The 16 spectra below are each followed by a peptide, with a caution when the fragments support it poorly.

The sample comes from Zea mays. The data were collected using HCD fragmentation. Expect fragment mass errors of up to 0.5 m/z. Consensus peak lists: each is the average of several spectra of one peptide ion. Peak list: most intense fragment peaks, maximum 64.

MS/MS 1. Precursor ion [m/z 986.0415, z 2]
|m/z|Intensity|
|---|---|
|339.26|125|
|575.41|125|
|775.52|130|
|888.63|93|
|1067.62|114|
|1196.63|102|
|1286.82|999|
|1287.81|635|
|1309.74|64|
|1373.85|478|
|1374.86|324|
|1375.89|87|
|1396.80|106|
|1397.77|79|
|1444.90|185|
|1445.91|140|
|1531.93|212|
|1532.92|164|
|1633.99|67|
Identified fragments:
mz,ion
575.41,y(5)
775.52,y(7)
888.63,y(8)
1286.82,y(12)
1373.85,y(13)
1444.90,y(14)
1531.93,y(15)
339.26,b(4)
1196.63,b(13)
1396.80,b(15)
1287.81,y(12) isotope
1374.86,y(13) isotope
1397.77,b(15) isotope
1445.91,y(14) isotope
1532.92,y(15) isotope
Proposed peptide: VAPATSASPSLTLTVTGELR (prob. 90%)
PTMs: none; Share of listed intensity explained: 92%

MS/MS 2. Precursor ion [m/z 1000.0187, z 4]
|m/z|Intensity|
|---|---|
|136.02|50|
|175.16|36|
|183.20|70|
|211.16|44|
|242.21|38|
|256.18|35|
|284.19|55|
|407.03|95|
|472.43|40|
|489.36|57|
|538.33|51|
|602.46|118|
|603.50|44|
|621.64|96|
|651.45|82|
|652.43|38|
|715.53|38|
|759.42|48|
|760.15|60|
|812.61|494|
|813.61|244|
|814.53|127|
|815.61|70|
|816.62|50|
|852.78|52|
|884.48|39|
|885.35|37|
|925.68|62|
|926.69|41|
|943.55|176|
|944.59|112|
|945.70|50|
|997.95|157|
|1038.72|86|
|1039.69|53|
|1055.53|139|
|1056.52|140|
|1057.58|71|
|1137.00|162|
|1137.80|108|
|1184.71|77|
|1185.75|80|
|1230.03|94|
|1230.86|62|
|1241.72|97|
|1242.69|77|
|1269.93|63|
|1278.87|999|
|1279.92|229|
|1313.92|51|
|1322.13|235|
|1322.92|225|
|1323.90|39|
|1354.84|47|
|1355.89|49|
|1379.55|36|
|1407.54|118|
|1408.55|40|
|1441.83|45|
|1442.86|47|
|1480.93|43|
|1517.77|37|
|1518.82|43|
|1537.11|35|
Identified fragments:
mz,ion
175.16,y(1)
489.36,y(5)
602.46,y(6)
715.53,y(7)
812.61,y(8)
407.03,y(8)++
925.68,y(9)
1038.72,y(10)
997.95,y(18)++
1055.53,y(19)++
1137.00,y(20)++
1230.03,y(21)++
1278.87,y(22)++
1322.13,y(23)++
1407.54,y(25)++
538.33,b(5)
651.45,b(6)
943.55,b(8)
1184.71,b(10)
1241.72,b(11)
621.64,b(11)++
1354.84,b(12)
1441.83,b(13)
1537.11,b(26)++
256.18,y(2)-H2O
136.02,immonium Y
603.50,y(6) isotope
652.43,b(6) isotope
813.61,y(8) isotope
926.69,y(9) isotope
1039.69,y(10) isotope
1242.69,b(11) isotope
1355.89,b(12) isotope
1442.86,b(13) isotope
Proposed peptide: TALHDLYELQGLSPWYDN(+0.98)LC(+57.02)RPVTDLLPIIASGVR (prob. 99%)
PTMs: deamidation on N18 and carbamidomethylation on C20; Share of listed intensity explained: 66%

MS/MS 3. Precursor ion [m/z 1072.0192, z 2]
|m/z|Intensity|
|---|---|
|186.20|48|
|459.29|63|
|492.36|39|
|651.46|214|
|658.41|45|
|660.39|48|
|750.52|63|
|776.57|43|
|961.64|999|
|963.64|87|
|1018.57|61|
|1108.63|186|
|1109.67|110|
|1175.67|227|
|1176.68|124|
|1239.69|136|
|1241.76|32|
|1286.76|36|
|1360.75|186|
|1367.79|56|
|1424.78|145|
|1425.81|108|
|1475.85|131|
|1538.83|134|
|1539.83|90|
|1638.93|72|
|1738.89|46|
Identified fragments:
mz,ion
651.46,y(5)
750.52,y(6)
961.64,y(8)
1108.63,y(9)
1239.69,y(10)
1367.79,y(11)
1424.78,y(12)
1538.83,y(13)
776.57,b(7)
1018.57,b(9)-NH3
1475.85,b(13)-NH3
1109.67,y(9) isotope
1425.81,y(12) isotope
1539.83,y(13) isotope
Proposed peptide: VLQTYNGQMM(+15.99)PNVDLTFR (prob. 85%)
PTMs: oxidation on M10; Share of listed intensity explained: 70%

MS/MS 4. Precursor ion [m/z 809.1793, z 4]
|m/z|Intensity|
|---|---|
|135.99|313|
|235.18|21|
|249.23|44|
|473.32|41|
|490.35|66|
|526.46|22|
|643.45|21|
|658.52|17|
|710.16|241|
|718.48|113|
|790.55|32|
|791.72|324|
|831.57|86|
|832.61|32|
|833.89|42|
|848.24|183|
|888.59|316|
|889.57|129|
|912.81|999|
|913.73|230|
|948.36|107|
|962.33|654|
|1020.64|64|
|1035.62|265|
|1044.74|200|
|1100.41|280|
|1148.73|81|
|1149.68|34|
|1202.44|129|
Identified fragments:
mz,ion
490.35,y(4)
718.48,y(6)
831.57,y(7)
888.59,y(8)
1035.62,y(9)
1148.73,y(10)
526.46,b(5)
710.16,b(14)++
791.72,b(15)++
848.24,b(16)++
912.81,b(17)++
962.33,b(18)++
1100.41,b(20)++
1202.44,b(22)++
473.32,y(4)-NH3
832.61,y(7) isotope
889.57,y(8) isotope
1149.68,y(10) isotope
Proposed peptide: RLAANAGTPARPNQYIEVYLFGLLDEDVK (prob. 90%)
PTMs: none; Share of listed intensity explained: 79%

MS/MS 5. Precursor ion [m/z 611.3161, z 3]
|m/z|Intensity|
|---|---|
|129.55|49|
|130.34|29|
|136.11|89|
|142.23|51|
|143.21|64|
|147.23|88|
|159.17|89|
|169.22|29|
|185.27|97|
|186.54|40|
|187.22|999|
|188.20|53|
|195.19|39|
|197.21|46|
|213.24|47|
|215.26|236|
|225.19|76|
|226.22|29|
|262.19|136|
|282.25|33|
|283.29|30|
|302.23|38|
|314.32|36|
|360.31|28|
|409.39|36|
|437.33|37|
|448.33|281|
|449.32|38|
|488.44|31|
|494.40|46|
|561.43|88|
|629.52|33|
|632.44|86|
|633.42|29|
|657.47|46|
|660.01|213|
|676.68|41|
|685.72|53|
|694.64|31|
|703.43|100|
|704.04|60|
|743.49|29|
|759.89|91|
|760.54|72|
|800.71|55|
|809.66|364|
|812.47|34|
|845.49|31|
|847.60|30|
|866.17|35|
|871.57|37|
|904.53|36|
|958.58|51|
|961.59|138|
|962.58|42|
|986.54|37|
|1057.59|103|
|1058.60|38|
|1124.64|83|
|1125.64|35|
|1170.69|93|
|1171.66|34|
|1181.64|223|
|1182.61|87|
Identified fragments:
mz,ion
147.23,y(1)
262.19,y(2)
448.33,y(3)
561.43,y(4)
632.44,y(5)
760.54,y(6)
847.60,y(7)
904.53,y(8)
961.59,y(9)
1124.64,y(10)
1181.64,y(11)
660.01,y(12)++
703.43,y(13)++
759.89,y(14)++
809.66,y(15)++
866.17,y(16)++
215.26,b(2)
314.32,b(3)
871.57,b(8)
743.49,y(6)-NH3
197.21,b(2)-H2O
409.39,b(4)-H2O
187.22,a(2)
136.11,immonium Y
159.17,immonium W
449.32,y(3) isotope
962.58,y(9) isotope
1125.64,y(10) isotope
1182.61,y(11) isotope
Proposed peptide: TLVLSHGYGGSQAIWDK (prob. 99%)
PTMs: none; Share of listed intensity explained: 71%

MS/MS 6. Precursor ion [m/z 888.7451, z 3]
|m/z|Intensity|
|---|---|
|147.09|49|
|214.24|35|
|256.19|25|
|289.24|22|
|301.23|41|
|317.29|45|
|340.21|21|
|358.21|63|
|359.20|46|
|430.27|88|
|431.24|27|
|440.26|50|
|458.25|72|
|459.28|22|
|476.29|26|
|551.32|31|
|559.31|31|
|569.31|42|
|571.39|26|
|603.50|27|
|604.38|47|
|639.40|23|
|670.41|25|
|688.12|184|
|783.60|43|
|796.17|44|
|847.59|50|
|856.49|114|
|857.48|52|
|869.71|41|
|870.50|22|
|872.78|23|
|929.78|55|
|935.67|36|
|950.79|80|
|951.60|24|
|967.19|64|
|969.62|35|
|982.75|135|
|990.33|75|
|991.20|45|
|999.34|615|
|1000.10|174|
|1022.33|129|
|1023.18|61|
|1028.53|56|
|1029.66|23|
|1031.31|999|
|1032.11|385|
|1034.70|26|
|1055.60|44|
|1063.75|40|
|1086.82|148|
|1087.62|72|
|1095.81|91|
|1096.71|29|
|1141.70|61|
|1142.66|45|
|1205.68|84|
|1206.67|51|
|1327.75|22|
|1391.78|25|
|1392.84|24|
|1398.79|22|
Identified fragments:
mz,ion
317.29,y(3)
430.27,y(4)
289.24,y(5)++
847.59,y(7)
1205.68,y(11)
603.50,y(11)++
1391.78,y(13)
869.71,y(17)++
982.75,y(19)++
1031.31,y(20)++
1095.81,y(21)++
604.38,b(6)
1022.33,y(20)-H2O++
1086.82,y(21)-H2O++
358.21,b(4)-H2O
458.25,b(5)-NH3
688.12,y(20)+++ or y(13)-NH3++
431.24,y(4) isotope
459.28,b(5)-NH3 isotope
1206.67,y(11) isotope
1392.84,y(13) isotope
Proposed peptide: SSSNVEPPEFGAAADGDADRNM(+15.99)ILGK (prob. 90%)
PTMs: oxidation on M22; Share of listed intensity explained: 45%

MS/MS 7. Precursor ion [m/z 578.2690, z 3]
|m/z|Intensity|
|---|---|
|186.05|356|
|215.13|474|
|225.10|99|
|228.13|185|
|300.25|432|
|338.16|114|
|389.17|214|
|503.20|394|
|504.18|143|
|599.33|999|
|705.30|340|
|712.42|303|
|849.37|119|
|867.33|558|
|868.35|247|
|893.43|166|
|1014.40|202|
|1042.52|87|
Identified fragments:
mz,ion
503.20,y(4)
867.33,y(7)
1014.40,y(8)
849.37,y(7)-H2O or b(8)-NH3
504.18,y(4) isotope
868.35,y(7) isotope
Proposed peptide: SEINAGFFYSNAEQR (prob. 60%)

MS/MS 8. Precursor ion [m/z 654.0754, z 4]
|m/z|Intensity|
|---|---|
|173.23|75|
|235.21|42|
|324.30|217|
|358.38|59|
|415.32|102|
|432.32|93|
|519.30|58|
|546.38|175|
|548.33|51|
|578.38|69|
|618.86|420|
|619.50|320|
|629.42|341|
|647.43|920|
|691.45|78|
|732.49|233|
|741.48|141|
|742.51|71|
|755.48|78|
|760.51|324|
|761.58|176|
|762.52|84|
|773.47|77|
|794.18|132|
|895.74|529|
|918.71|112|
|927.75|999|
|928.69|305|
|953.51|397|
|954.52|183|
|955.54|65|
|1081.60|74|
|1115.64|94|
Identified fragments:
mz,ion
578.38,y(5)
741.48,y(6)
953.51,y(8)
1081.60,y(9)
794.18,y(14)++
927.75,y(17)++
432.32,b(3)
546.38,b(4)
647.43,b(5)
324.30,b(5)++
760.51,b(6)
918.71,y(17)-H2O++
415.32,b(3)-NH3
629.42,b(5)-H2O
732.49,a(6)
761.58,b(6) isotope
954.52,y(8) isotope
Proposed peptide: RQFNTIPGLM(+15.99)EGTAKPDYATC(+57.02)VK (prob. 90%)
PTMs: oxidation on M10 and carbamidomethylation on C21; Share of listed intensity explained: 66%

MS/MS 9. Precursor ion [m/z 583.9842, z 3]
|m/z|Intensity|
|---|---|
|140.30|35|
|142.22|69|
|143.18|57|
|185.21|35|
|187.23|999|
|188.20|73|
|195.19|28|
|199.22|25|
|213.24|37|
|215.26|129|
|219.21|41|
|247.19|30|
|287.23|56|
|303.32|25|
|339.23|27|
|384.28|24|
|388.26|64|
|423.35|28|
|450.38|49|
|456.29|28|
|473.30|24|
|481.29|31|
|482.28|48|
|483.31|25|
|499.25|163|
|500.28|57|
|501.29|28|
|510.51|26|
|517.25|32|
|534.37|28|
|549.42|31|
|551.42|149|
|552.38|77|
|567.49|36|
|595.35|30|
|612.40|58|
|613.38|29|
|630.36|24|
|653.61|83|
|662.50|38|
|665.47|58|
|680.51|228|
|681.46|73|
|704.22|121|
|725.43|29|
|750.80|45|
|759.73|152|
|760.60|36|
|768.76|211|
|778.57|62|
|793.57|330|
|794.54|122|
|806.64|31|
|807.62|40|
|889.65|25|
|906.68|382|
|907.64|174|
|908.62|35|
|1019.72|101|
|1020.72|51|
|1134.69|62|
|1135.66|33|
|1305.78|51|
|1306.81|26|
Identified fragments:
mz,ion
303.32,y(2)
450.38,y(3)
551.42,y(4)
680.51,y(5)
793.57,y(6)
906.68,y(7)
1019.72,y(8)
510.51,y(8)++
1134.69,y(9)
1305.78,y(11)
653.61,y(11)++
704.22,y(12)++
768.76,y(13)++
215.26,b(2)
534.37,y(4)-NH3
662.50,y(5)-H2O
889.65,y(7)-NH3
759.73,y(13)-H2O++
187.23,a(2)
681.46,y(5) isotope
794.54,y(6) isotope
907.64,y(7) isotope
1020.72,y(8) isotope
1135.66,y(9) isotope
1306.81,y(11) isotope
Proposed peptide: TIETGNDILLETFRK (prob. 99%)
PTMs: none; Share of listed intensity explained: 69%

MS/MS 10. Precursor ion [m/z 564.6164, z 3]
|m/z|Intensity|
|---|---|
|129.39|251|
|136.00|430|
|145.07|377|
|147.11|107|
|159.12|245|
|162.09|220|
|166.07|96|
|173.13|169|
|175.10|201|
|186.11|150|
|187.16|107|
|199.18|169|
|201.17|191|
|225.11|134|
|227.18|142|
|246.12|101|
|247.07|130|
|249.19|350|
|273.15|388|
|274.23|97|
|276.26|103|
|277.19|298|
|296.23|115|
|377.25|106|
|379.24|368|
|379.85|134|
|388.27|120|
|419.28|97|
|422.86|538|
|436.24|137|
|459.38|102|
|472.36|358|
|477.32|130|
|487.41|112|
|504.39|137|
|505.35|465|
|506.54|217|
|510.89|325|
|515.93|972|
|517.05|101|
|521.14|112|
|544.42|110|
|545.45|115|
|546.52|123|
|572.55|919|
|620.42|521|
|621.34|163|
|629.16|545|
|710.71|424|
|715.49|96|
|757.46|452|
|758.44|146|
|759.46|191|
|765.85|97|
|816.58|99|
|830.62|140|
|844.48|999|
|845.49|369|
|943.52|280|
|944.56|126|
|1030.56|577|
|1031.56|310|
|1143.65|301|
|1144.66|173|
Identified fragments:
mz,ion
175.10,y(1)
276.26,y(2)
377.25,y(3)
505.35,y(4)
620.42,y(5)
757.46,y(6)
379.24,y(6)++
844.48,y(7)
422.86,y(7)++
943.52,y(8)
472.36,y(8)++
1030.56,y(9)
515.93,y(9)++
1143.65,y(10)
572.55,y(10)++
629.16,y(11)++
710.71,y(12)++
145.07,b(2)
273.15,b(3)
436.24,b(4)
759.46,b(14)++
459.38,b(9)-H2O++
136.00,immonium Y
621.34,y(5) isotope
758.44,y(6) isotope
845.49,y(7) isotope
944.56,y(8) isotope
1031.56,y(9) isotope
1144.66,y(10) isotope
Proposed peptide: SGQYLLSVSHDQTTR (prob. 99%)
PTMs: none; Share of listed intensity explained: 67%

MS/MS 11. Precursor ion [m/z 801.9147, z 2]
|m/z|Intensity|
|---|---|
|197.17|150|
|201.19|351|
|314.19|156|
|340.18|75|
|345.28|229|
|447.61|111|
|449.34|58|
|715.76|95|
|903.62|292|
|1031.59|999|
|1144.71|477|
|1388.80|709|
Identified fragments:
mz,ion
345.28,y(3)
1031.59,y(9)
1144.71,y(10)
1388.80,y(12)
197.17,b(2)-H2O
Proposed peptide: TIDELESELDIIGR (prob. 90%)
PTMs: none; Share of listed intensity explained: 69%

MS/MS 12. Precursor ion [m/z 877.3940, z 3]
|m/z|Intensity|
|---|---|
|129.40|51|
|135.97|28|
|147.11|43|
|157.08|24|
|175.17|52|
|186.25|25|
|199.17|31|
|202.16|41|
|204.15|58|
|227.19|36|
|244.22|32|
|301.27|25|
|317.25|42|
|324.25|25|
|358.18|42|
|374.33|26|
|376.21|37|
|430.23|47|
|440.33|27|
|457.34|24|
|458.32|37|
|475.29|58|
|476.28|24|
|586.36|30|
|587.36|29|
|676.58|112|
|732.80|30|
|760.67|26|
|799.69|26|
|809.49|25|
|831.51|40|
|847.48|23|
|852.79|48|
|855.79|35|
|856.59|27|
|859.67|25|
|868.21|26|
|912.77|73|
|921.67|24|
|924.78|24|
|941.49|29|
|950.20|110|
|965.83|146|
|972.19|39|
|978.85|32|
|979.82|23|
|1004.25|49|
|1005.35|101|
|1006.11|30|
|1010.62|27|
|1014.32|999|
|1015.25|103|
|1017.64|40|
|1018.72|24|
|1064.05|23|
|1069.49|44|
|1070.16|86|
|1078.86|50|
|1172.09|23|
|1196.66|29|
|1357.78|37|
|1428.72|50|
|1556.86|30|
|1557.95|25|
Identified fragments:
mz,ion
204.15,y(2)
317.25,y(3)
1357.78,y(13)
1428.72,y(14)
1556.86,y(16)
965.83,y(19)++
1014.32,y(20)++
175.17,b(2)
376.21,b(4)
475.29,b(5)
186.25,y(2)-H2O
157.08,b(2)-H2O
244.22,b(3)-H2O
358.18,b(4)-H2O
457.34,b(5)-H2O
458.32,b(5)-NH3
676.58,y(20)+++ or y(6)
1005.35,y(20)-H2O++ or y(20)-NH3++
476.28,b(5) isotope
1557.95,y(16) isotope
Proposed peptide: SSSNVEPPEFGAAADGDADHN(+0.98)MILGK (prob. 99%)
PTMs: deamidation on N21; Share of listed intensity explained: 54%

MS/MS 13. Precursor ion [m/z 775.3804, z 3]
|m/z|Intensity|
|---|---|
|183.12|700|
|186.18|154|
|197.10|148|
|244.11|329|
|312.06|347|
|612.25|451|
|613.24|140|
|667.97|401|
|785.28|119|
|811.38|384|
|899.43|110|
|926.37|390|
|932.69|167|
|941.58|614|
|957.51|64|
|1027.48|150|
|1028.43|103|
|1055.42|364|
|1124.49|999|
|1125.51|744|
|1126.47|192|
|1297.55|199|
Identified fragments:
mz,ion
612.25,y(4)
811.38,y(6)
926.37,y(7)
1055.42,y(8)
1297.55,y(10)
941.58,y(15)++
899.43,b(8)
1027.48,b(9)
932.69,y(15)-H2O++
183.12,b(2)-H2O
312.06,b(3)-H2O
613.24,y(4) isotope
1028.43,b(9) isotope
Proposed peptide: SLEINVDKQELEDAQWHNR (prob. 90%)
PTMs: none; Share of listed intensity explained: 57%

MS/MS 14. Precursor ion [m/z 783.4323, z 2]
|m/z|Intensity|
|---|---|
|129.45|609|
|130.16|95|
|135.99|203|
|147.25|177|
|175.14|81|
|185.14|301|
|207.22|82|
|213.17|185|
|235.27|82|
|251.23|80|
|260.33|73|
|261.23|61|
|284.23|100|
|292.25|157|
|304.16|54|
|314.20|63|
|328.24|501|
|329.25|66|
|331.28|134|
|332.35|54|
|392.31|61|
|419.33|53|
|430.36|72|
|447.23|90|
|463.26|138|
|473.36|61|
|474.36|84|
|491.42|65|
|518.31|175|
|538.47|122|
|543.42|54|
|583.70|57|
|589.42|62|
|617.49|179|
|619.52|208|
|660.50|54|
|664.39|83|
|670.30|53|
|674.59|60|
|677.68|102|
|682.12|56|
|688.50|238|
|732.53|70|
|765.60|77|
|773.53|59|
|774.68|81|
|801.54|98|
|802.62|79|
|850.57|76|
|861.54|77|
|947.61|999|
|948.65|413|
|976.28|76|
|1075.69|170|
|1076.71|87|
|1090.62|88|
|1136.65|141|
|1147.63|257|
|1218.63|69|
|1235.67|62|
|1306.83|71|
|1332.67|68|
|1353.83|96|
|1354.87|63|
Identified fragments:
mz,ion
147.25,y(1)
260.33,y(2)
331.28,y(3)
430.36,y(4)
664.39,y(6)
850.57,y(8)
947.61,y(9)
474.36,y(9)++
1075.69,y(10)
538.47,y(10)++
1353.83,y(12)
677.68,y(12)++
213.17,b(2)
328.24,b(3)
491.42,b(4)
619.52,b(5)
773.53,b(7)
1136.65,b(10)
1235.67,b(11)
1306.83,b(12)
130.16,y(1)-NH3
314.20,y(3)-NH3
473.36,b(4)-H2O
1218.63,b(11)-NH3
185.14,a(2)
463.26,a(4)
688.50,a(6)
774.68,p-H2O++
948.65,y(9) isotope
1076.71,y(10) isotope
1354.87,y(12) isotope
Proposed peptide: VIDYKPGEYAVAIK (prob. 99%)
PTMs: none; Share of listed intensity explained: 59%

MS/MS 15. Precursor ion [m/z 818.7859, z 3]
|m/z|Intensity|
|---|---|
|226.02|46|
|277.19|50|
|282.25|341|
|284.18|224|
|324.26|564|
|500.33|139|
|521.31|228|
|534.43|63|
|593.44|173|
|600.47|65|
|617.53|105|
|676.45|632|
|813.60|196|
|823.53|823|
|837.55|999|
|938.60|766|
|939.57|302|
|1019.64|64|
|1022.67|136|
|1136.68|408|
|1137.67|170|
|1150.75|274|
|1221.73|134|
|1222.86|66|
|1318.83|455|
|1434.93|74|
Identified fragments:
mz,ion
593.44,y(5)
837.55,y(7)
938.60,y(8)
1150.75,y(10)
1221.73,y(11)
1318.83,y(12)
324.26,b(3)
534.43,b(5)
676.45,b(7)
823.53,b(8)
1136.68,b(11)
617.53,b(12)++
1019.64,y(9)-H2O
939.57,y(8) isotope
1137.67,b(11) isotope
1222.86,y(11) isotope
Proposed peptide: SHVPLAAFVVDPALVTPFFELGK (prob. 90%)
PTMs: none; Share of listed intensity explained: 80%

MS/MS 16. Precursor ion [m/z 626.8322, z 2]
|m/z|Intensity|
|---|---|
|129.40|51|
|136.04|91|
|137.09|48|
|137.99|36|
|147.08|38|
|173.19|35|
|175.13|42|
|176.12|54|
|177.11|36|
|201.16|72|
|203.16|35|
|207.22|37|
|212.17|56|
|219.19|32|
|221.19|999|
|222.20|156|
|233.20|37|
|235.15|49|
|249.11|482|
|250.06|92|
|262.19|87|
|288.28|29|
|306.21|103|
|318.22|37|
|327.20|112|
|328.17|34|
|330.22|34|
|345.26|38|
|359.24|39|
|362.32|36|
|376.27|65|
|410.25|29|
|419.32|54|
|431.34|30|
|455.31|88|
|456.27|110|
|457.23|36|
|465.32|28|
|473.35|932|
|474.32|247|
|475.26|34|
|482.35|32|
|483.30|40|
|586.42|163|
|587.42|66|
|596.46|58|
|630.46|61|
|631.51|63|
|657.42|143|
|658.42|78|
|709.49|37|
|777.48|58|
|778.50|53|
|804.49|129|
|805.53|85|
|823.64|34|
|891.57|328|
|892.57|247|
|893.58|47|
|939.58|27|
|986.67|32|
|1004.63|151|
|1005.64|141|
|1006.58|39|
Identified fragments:
mz,ion
147.08,y(1)
262.19,y(2)
376.27,y(3)
473.35,y(4)
586.42,y(5)
657.42,y(6)
804.49,y(7)
891.57,y(8)
1004.63,y(9)
249.11,b(2)
362.32,b(3)
596.46,b(5)
359.24,y(3)-NH3
455.31,y(4)-H2O
456.27,y(4)-NH3
986.67,y(9)-H2O
431.34,b(4)-H2O
221.19,a(2)
457.23,y(4)-NH3 isotope
474.32,y(4) isotope
587.42,y(5) isotope
658.42,y(6) isotope
805.53,y(7) isotope
Proposed peptide: TFISFALPNDK (prob. 99%)
PTMs: none; Share of listed intensity explained: 65%